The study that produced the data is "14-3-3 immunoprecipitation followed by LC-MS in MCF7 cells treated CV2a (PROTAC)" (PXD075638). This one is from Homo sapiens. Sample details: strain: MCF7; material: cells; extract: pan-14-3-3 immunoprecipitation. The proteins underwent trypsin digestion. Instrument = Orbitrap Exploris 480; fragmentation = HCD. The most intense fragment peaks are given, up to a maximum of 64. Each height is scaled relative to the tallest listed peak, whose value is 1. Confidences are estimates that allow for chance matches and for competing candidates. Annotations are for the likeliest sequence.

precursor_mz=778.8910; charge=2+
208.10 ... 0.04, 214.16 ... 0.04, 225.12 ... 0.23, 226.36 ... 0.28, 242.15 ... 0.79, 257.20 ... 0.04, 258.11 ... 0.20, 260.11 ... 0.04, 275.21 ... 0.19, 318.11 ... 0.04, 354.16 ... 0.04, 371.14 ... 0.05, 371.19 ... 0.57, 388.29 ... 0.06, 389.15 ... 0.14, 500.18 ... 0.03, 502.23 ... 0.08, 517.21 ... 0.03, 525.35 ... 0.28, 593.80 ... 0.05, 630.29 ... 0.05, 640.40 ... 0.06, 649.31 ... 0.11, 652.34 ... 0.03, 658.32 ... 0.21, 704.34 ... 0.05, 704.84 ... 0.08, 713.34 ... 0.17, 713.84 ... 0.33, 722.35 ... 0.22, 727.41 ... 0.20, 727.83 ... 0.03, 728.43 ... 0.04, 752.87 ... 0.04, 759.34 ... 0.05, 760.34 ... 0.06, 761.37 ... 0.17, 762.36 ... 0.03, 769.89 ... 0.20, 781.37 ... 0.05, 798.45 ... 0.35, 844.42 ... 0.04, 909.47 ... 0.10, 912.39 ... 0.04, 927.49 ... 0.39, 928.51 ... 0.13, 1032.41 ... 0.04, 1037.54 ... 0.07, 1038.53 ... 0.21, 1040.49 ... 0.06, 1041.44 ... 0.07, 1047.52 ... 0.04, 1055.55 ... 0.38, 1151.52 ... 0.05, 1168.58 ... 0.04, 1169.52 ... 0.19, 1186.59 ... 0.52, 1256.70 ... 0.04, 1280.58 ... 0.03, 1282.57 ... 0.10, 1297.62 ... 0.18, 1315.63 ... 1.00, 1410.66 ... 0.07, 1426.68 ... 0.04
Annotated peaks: 214.16 a2, 225.12 b2-NH3, 242.15 b2, 257.20 y2-H2O, 258.11 QE internal, 260.11 MQ internal, 275.21 y2, 354.16 b3-NH3, 371.14 QEM-H2O internal, 371.19 b3, 388.29 y3, 389.15 QEM internal, 502.23 b4, 517.21 QEMQ internal, 525.35 y4, 593.80 y10²⁺, 630.29 b5, 649.31 y11-H2O²⁺, 658.32 y11²⁺, 713.34 y12-H2O²⁺, 713.84 y12-NH3²⁺, 722.35 y12²⁺, 727.41 y6, 759.34 b6, 769.89 precursor-H2O²⁺, 798.45 y7, 927.49 y8, 1037.54 y9-H2O, 1038.53 y9-NH3, 1055.55 y9, 1168.58 y10-H2O, 1186.59 y10, 1282.57 b11, 1297.62 y11-H2O, 1315.63 y11, 1410.66 b12, 1426.68 y12-NH3
Match: IQEMQEASDHLKK (0.99)
Modifications: none
Monoisotopic mass: 1555.7664 Da
Cleavages seen: 11 of 12
Neutral mass: 1555.767 Da
Order not fixed by the main ion series: S8-D9